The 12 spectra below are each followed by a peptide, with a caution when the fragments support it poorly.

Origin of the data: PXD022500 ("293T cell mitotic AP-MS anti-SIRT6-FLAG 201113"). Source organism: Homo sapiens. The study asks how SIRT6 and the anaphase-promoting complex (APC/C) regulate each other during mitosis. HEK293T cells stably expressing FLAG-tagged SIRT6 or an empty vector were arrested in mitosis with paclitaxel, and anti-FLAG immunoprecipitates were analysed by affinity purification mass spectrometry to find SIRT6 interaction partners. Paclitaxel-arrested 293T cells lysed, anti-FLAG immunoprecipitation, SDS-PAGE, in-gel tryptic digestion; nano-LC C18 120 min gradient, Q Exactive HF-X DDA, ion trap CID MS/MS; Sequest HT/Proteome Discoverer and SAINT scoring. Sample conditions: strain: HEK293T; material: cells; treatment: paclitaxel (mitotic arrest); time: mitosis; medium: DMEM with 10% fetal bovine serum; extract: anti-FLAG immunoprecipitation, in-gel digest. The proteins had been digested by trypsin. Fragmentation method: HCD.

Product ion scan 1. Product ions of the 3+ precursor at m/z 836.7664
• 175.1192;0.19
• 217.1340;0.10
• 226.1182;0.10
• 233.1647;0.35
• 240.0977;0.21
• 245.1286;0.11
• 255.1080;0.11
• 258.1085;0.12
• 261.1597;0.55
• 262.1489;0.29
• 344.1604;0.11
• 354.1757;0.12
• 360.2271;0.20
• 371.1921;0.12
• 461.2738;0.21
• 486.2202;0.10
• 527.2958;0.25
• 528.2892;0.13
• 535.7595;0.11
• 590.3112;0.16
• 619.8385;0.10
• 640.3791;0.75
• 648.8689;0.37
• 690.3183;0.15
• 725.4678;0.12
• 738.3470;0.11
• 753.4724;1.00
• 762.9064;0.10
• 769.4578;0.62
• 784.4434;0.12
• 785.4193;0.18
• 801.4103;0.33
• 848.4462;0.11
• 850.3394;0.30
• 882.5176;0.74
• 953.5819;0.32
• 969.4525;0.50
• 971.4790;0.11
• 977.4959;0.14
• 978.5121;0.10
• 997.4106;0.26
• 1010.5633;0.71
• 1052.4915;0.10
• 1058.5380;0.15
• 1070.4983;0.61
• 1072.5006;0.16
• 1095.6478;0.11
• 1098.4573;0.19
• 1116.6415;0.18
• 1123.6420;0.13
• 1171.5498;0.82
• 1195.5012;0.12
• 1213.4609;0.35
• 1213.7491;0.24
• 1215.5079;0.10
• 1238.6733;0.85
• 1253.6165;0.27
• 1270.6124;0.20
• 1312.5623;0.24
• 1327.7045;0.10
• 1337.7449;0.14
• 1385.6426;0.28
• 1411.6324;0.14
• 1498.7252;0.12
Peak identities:
* 461.2738 = y3
* 590.3112 = y4
* 969.4525 = y7
* 1070.4983 = y8
* 535.7595 = y8^2+
* 1171.5498 = y9
* 1270.6124 = y10
* 1385.6426 = y11
* 1498.7252 = y12
* 527.2958 = b4
* 640.3791 = b5
* 753.4724 = b6
* 882.5176 = b7
* 1010.5633 = b8
* 1123.6420 = b9
* 1238.6733 = b10
* 619.8385 = b10^2+
* 1337.7449 = b11
* 1052.4915 = y8-18
* 725.4678 = a6
* 1095.6478 = a9
* 240.0977 = internal QE-18
* 258.1085 = internal QE
* 371.1921 = internal IQE
* 486.2202 = internal EQLD
Best match: RIQEIIEQLDVTTSEYEK(+57.02)EK
How sure: low
Competing matches: RIQEIIEQLDVTTSEYEKE(+57.02)K (very low)

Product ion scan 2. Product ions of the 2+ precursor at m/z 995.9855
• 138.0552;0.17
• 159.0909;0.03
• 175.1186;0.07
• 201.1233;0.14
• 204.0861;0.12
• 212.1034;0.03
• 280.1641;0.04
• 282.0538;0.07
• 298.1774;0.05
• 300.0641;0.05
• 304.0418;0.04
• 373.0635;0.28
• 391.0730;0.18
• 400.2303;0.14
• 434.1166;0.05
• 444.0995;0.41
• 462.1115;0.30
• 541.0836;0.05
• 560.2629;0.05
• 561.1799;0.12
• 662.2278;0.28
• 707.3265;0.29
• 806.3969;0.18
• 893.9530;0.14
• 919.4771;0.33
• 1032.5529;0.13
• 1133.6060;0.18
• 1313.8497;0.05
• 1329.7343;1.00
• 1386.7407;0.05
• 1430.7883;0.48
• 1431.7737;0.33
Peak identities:
* 175.1186 = y1
* 400.2303 = y4
* 560.2629 = y5
* 707.3265 = y6
* 806.3969 = y7
* 919.4771 = y8
* 1133.6060 = y10
* 1329.7343 = y12
* 1430.7883 = y13
* 304.0418 = b2
* 391.0730 = b3
* 462.1115 = b4
* 561.1799 = b5
* 662.2278 = b6
* 373.0635 = b3-18
* 444.0995 = b4-18
* 434.1166 = a4
* 201.1233 = internal VT
* 280.1641 = internal VTP-18
* 298.1774 = internal VTP
Best match: C(+39.99)C(+57.02)SAVTPVTILVFC(+57.02)GPAR
How sure: fairly high
Modifications: cyclised carbamidomethylation on C1, carbamidomethylation on C2 and carbamidomethylation on C14
Calculated monoisotopic mass: 1989.9475 Da
Error: +4.5 ppm
Matched intensity: 79%
Bond coverage: 12 of 17
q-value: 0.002
Organism: Homo sapiens

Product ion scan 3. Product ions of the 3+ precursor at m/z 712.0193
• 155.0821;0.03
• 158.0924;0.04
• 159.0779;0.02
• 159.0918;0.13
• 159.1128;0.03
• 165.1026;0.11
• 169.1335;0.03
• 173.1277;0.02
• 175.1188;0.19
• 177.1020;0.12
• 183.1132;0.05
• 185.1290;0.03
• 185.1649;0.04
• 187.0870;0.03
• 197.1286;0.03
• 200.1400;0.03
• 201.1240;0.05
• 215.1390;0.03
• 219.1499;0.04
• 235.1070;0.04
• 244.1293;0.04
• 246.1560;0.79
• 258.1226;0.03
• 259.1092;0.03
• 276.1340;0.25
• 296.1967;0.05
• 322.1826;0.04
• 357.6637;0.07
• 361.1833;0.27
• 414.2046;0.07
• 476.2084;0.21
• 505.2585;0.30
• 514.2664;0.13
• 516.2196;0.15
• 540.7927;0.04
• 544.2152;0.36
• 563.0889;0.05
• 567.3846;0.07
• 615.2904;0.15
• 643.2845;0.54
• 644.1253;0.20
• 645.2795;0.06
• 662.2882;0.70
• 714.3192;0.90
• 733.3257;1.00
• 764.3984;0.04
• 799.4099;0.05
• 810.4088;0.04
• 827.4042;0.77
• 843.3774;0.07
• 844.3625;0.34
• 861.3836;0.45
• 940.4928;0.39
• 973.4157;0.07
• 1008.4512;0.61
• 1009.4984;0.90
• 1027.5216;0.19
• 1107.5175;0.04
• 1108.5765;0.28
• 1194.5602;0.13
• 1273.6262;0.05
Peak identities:
* 175.1188 = y1
* 246.1560 = y2
* 361.1833 = y3
* 476.2084 = y4
* 662.2882 = y5
* 733.3257 = y6
* 861.3836 = y7
* 1008.4512 = y8
* 1107.5175 = y9
* 1194.5602 = y10
* 235.1070 = b2
* 544.2152 = b4
* 643.2845 = b5
* 714.3192 = b6
* 357.6637 = b6^2+
* 827.4042 = b7
* 414.2046 = b7^2+
* 940.4928 = b8
* 1027.5216 = b9
* 514.2664 = b9^2+
* 158.0924 = y1-17
* 843.3774 = y7-18
* 844.3625 = y7-17
* 505.2585 = b9-18^2+
* 1108.5765 = b10-18
* 516.2196 = a4
* 615.2904 = a5
* 799.4099 = a7
* 173.1277 = internal LS-28
* 183.1132 = internal LS-18
* 185.1290 = internal AL
* 201.1240 = internal LS
* 258.1226 = internal AW
* 276.1340 = internal FQ
* 159.0918 = immonium W
Best match: FSDH(+57.02)VALLSVFQAWDDAR
How sure: low
Competing matches: FSD(+57.02)HVALLSVFQAWDDAR (very low); (+57.02)-FSDHVALLSVFQAWDDAR (very low)

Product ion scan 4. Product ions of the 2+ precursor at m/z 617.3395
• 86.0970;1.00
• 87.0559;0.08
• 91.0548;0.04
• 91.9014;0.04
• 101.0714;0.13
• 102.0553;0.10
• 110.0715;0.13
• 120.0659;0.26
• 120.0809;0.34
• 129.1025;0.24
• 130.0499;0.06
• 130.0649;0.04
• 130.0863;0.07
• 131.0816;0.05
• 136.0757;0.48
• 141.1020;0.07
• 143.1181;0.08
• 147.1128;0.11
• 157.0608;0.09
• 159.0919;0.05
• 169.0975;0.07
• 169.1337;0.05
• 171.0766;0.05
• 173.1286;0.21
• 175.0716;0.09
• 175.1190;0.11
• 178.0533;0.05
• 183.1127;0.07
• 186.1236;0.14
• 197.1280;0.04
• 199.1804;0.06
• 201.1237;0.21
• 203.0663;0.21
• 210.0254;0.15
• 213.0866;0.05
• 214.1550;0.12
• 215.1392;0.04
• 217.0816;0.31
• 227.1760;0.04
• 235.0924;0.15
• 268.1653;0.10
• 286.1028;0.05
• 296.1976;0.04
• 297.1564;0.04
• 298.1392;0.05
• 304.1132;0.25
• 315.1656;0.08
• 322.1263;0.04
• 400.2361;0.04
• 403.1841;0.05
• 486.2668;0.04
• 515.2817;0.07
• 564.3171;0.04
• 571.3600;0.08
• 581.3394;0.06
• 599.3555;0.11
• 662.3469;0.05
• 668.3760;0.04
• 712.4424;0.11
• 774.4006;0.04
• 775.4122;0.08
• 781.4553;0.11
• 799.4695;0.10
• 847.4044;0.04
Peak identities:
* 120.0659 = y1
* 235.0924 = y2
* 322.1263 = y3
* 486.2668 = b4
* 599.3555 = b5
* 712.4424 = b6
* 799.4695 = b7
* 400.2361 = b7^2+
* 102.0553 = y1-18
* 217.0816 = y2-18
* 304.1132 = y3-18
* 268.1653 = b2-17
* 581.3394 = b5-18
* 781.4553 = b7-18
* 129.1025 = a1
* 571.3600 = a5
* 173.1286 = internal SL-28
* 175.0716 = internal SD-28
* 183.1127 = internal SL-18
* 199.1804 = internal LL-28
* 201.1237 = internal SL
* 203.0663 = internal SD
* 227.1760 = internal LL
* 297.1564 = internal NSL-18
* 315.1656 = internal NSL
* 403.1841 = internal SLSD
* 86.0970 = immonium L/I
* 87.0559 = immonium N
Best match: (+57.02)-VKNSLLSLSDT
How sure: low
Competing matches: VK(+57.02)NSLLSLSDT (very low)

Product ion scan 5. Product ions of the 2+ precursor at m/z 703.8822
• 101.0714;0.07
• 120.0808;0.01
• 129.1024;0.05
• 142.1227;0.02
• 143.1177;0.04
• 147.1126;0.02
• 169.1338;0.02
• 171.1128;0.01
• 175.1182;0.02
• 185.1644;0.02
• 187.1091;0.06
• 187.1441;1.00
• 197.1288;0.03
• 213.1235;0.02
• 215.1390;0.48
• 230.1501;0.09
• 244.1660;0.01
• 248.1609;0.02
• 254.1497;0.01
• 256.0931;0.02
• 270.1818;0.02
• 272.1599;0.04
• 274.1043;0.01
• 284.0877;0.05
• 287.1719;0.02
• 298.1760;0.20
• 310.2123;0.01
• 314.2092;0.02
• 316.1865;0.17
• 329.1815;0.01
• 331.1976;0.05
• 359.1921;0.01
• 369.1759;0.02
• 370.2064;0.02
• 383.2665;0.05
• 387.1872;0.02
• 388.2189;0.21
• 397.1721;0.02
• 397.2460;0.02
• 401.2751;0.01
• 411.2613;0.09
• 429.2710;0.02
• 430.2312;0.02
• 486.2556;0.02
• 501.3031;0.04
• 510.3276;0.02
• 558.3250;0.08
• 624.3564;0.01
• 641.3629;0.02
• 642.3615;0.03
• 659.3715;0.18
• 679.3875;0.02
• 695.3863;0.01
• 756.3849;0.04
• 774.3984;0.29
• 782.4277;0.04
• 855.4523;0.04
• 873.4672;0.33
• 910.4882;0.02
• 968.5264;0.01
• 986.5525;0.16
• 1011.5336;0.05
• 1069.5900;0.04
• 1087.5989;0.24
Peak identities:
* 147.1126 = y1
* 248.1609 = y2
* 215.1390 = b2
* 316.1865 = b3
* 429.2710 = b4
* 129.1024 = y1-18
* 230.1501 = y2-18
* 197.1288 = b2-18
* 298.1760 = b3-18
* 411.2613 = b4-18
* 510.3276 = b5-18
* 187.1441 = a2
* 401.2751 = a4
* 143.1177 = internal GI-28
* 171.1128 = internal GI
* 254.1497 = internal TGI-18
* 256.0931 = internal DTG-18
* 272.1599 = internal TGI
* 274.1043 = internal DTG
* 314.2092 = internal TIV
* 329.1815 = internal TGIG
* 387.1872 = internal DTGI
Best match: TLTIVDTGIGM(+57.02)TK
How sure: very low
Competing matches: TLTIVD(+57.02)TGIGMTK (very low); TLTLVD(+57.02)TGIGMTK (very low)

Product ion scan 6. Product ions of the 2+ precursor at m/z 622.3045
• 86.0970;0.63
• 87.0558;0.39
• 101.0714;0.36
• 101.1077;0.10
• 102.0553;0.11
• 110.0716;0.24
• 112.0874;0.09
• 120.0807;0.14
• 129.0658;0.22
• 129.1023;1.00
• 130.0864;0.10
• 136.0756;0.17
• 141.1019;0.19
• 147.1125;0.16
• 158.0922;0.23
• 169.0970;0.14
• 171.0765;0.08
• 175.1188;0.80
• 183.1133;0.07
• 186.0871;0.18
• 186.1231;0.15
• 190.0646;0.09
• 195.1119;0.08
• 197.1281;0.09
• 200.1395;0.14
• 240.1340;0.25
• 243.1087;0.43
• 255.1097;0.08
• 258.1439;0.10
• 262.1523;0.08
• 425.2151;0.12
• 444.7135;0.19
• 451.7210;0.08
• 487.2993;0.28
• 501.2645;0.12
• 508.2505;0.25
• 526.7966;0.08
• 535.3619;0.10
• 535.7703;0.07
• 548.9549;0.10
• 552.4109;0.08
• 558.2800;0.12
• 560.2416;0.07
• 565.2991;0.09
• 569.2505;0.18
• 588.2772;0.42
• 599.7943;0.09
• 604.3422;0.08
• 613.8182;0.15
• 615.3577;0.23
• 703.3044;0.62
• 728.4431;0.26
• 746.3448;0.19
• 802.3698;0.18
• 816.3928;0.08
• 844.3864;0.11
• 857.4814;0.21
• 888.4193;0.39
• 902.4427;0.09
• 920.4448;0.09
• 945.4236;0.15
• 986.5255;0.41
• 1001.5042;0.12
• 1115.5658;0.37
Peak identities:
* 175.1188 = y1
* 262.1523 = y2
* 425.2151 = y3
* 588.2772 = y4
* 703.3044 = y5
* 888.4193 = y6
* 444.7135 = y6^2+
* 1001.5042 = y7
* 558.2800 = y8^2+
* 129.0658 = b2
* 243.1087 = b3
* 158.0922 = y1-17
* 802.3698 = b7-17
* 101.0714 = a2
* 186.0871 = internal AN
* 86.0970 = immonium L/I
* 87.0558 = immonium N
* 112.0874 = immonium R-17
* 136.0756 = immonium Y
Best match: GANLK(+57.02)DYYSR
How sure: low

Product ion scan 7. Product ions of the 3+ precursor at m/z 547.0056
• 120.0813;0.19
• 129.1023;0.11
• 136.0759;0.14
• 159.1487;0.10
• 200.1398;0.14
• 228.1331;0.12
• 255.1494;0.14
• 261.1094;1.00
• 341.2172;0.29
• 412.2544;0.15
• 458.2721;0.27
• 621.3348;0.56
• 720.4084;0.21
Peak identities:
* 458.2721 = y4
* 621.3348 = y5
* 720.4084 = y6
* 228.1331 = b2
* 341.2172 = b3
* 412.2544 = b4
* 200.1398 = a2
* 136.0759 = immonium Y
Best match: (+57.02)-AVLAPLIALVYSVPR
How sure: low

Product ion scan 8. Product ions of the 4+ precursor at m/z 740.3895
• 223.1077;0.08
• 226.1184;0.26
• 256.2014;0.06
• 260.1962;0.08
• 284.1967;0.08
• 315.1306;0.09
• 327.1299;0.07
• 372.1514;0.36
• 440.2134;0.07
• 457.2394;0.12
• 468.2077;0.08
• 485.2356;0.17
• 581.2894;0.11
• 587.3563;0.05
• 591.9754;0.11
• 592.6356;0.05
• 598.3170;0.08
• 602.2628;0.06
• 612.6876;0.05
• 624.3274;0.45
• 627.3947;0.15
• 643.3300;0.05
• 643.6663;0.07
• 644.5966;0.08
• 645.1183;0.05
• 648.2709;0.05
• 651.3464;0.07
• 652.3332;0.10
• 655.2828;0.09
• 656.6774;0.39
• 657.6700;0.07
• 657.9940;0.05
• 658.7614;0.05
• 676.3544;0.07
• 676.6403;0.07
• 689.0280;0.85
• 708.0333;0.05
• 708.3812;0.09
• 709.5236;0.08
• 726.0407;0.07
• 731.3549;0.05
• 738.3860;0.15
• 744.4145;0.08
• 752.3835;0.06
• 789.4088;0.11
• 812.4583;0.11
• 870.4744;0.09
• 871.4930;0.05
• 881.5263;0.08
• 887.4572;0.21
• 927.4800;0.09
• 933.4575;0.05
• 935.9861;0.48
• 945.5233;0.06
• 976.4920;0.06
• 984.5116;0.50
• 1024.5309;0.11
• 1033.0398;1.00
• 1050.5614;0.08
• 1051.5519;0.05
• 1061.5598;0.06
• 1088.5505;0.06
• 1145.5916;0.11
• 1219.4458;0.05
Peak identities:
* 870.4744 = y10
* 887.4572 = y17^2+
* 591.9754 = y17^3+
* 935.9861 = y18^2+
* 624.3274 = y18^3+
* 984.5116 = y19^2+
* 656.6774 = y19^3+
* 1033.0398 = y20^2+
* 689.0280 = y20^3+
* 1145.5916 = y22^2+
* 315.1306 = b3
* 372.1514 = b4
* 485.2356 = b5
* 598.3170 = b6
* 927.4800 = y18-17^2+
* 1024.5309 = y20-17^2+
* 1088.5505 = y21-17^2+
* 651.3464 = b7-18
* 457.2394 = a5
* 226.1184 = internal PQ
* 284.1967 = internal GIL
Best match: (+57.02)-GAEGILAPQPPPPQQHQERPGAAAIGSAR
How sure: very low
Competing matches: GAE(+57.02)GILAPQPPPPQQHQERPGAAAIGSAR (very low)

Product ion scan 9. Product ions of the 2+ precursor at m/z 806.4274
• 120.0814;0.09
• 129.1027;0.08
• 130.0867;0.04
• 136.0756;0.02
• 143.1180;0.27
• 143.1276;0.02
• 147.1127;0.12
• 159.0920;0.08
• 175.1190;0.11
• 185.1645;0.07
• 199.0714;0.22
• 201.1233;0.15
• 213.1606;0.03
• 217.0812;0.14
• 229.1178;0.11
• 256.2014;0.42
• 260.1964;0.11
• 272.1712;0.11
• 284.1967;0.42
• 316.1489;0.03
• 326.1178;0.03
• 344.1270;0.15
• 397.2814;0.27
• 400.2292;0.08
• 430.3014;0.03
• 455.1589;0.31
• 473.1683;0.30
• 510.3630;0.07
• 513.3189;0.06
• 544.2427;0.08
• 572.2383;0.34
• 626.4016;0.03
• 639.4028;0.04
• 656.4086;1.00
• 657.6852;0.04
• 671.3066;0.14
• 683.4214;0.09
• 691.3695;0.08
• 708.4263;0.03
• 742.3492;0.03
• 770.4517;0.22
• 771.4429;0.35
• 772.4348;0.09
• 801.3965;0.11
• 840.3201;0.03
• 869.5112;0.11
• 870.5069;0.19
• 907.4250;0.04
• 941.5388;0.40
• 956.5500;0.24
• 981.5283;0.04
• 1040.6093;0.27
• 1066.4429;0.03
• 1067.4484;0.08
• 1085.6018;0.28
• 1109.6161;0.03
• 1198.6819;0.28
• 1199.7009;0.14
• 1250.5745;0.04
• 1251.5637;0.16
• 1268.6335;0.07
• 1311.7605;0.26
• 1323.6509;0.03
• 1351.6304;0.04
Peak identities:
* 175.1190 = y1
* 656.4086 = y6
* 771.4429 = y7
* 870.5069 = y8
* 941.5388 = y9
* 1040.6093 = y10
* 344.1270 = b3
* 473.1683 = b4
* 572.2383 = b5
* 671.3066 = b6
* 742.3492 = b7
* 326.1178 = b3-18
* 455.1589 = b4-18
* 544.2427 = a5
* 316.1489 = internal SEV
Best match: C(+39.99)LSEVVAVDPSILAR
How sure: medium

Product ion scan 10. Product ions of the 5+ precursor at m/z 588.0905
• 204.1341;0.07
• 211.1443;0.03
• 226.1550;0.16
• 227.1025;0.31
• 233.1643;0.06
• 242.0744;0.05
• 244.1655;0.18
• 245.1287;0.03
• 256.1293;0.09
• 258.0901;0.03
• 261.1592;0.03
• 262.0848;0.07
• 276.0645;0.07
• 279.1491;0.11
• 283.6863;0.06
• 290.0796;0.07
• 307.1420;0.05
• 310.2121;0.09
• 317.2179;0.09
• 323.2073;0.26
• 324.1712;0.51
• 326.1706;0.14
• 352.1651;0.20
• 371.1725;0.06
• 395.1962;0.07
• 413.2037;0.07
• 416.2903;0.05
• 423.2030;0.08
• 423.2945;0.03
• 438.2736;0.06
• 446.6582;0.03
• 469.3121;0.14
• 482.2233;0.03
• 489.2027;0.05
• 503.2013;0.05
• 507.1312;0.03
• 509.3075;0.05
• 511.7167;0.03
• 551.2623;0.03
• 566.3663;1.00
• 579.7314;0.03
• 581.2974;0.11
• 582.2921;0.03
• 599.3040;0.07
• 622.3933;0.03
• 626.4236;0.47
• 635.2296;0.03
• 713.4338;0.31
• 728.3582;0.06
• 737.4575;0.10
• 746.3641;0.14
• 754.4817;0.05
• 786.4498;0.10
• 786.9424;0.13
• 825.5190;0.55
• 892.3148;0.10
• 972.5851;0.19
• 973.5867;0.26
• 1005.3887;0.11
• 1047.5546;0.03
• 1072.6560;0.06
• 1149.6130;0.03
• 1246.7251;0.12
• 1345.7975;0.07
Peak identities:
* 244.1655 = y2
* 469.3121 = y4
* 566.3663 = y5
* 283.6863 = y5^2+
* 713.4338 = y6
* 973.5867 = y8
* 1072.6560 = y9
* 1246.7251 = y11
* 1345.7975 = y12
* 786.4498 = y14^2+
* 276.0645 = b2
* 507.1312 = b4
* 635.2296 = b5
* 892.3148 = b7
* 446.6582 = b7^2+
* 1005.3887 = b8
* 503.2013 = b8^2+
* 226.1550 = y2-18
* 323.2073 = internal PPK
* 326.1706 = internal VPE
* 371.1725 = internal PC(+57.02)I
* 413.2037 = internal PEVS
* 599.3040 = internal PEVSSV
Best match: DC(+57.02)GC(+71.04)KPC(+57.02)IC(+57.02)TVPEVSSVFIFPPKPK
How sure: medium

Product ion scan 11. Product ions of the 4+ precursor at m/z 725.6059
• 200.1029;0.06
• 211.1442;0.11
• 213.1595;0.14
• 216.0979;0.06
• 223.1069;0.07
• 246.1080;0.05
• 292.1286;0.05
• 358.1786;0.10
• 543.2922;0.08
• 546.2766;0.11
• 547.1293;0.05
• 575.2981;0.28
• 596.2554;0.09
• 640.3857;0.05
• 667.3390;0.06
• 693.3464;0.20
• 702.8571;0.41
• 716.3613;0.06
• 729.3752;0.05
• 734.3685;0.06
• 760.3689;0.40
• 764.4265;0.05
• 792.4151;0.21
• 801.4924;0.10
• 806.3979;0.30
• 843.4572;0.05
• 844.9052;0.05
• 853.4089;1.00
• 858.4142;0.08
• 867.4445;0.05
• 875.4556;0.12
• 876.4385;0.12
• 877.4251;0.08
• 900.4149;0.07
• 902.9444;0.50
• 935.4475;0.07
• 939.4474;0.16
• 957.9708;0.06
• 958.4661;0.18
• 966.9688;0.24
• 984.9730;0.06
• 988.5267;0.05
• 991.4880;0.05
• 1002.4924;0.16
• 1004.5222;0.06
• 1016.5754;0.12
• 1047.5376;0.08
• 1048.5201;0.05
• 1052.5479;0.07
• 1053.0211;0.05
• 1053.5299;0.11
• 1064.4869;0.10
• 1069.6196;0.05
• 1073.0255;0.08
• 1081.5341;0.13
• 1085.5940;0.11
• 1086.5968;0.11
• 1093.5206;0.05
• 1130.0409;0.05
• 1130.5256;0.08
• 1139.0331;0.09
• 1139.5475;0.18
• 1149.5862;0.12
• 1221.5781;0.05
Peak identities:
* 596.2554 = y4
* 806.3979 = y6
* 935.4475 = y7
* 1064.4869 = y8
* 667.3390 = y10^2+
* 702.8571 = y11^2+
* 760.3689 = y12^2+
* 853.4089 = y13^2+
* 902.9444 = y14^2+
* 966.9688 = y15^2+
* 1002.4924 = y16^2+
* 1053.0211 = y17^2+
* 1081.5341 = y18^2+
* 1139.0331 = y19^2+
* 213.1595 = b2
* 1093.5206 = b11
* 844.9052 = y13-17^2+
* 957.9708 = y15-18^2+
* 958.4661 = y15-17^2+
* 1073.0255 = y18-17^2+
* 1130.0409 = y19-18^2+
* 1130.5256 = y19-17^2+
* 200.1029 = internal AQ
* 211.1442 = internal PL
* 246.1080 = internal SAS
* 1053.5299 = y17^2+ isotope
Best match: LVSASYDGTAQVWDALREEPLC(+57.02)NFR as its M+2 isotope
How sure: high
Modifications: carbamidomethylation on C22
Calculated monoisotopic mass: 2896.3814 Da
Matched intensity: 57%
Bond coverage: 15 of 24
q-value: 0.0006
Organism: Homo sapiens

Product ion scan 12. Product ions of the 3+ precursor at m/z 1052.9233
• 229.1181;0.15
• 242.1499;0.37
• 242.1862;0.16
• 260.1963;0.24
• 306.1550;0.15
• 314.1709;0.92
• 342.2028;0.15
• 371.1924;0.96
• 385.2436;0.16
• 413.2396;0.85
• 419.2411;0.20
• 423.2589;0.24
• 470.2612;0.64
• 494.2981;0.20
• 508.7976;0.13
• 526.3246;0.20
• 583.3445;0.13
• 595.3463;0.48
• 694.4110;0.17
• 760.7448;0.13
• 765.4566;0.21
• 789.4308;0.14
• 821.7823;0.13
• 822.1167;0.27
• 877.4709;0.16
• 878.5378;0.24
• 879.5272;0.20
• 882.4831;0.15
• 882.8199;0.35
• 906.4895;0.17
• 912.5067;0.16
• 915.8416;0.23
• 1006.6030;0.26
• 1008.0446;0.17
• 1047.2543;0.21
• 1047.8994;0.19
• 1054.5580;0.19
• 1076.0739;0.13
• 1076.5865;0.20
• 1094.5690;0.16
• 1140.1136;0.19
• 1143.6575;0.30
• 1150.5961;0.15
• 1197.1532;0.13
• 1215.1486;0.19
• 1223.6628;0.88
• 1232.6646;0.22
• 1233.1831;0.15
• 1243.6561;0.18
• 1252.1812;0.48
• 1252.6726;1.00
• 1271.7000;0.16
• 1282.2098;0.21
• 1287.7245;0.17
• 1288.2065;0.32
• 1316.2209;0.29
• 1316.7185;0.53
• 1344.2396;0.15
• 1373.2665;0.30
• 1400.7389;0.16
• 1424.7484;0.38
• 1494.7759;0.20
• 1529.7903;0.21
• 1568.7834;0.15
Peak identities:
* 260.1963 = y2
* 423.2589 = y3
* 494.2981 = y4
* 595.3463 = y5
* 694.4110 = y6
* 765.4566 = y7
* 878.5378 = y8
* 1006.6030 = y9
* 1143.6575 = y10
* 1271.7000 = y11
* 1400.7389 = y12
* 1529.7903 = y13
* 1223.6628 = y21^2+
* 1287.7245 = y22^2+
* 1344.2396 = y23^2+
* 242.1499 = b2
* 371.1924 = b3
* 470.2612 = b4
* 583.3445 = b5
* 879.5272 = b8
* 508.7976 = b9^2+
* 1076.0739 = b18^2+
* 1140.1136 = b19^2+
* 242.1862 = y2-18
* 1215.1486 = y21-17^2+
* 1047.2543 = p-17^3+
* 229.1181 = internal EV
* 306.1550 = internal PAH
* 342.2028 = internal LEV
* 385.2436 = internal LAVT
* 419.2411 = internal PAHI
Best match: (+57.02)-ALEVIKPAHILQEKEEQHQLAVTAYLK
How sure: medium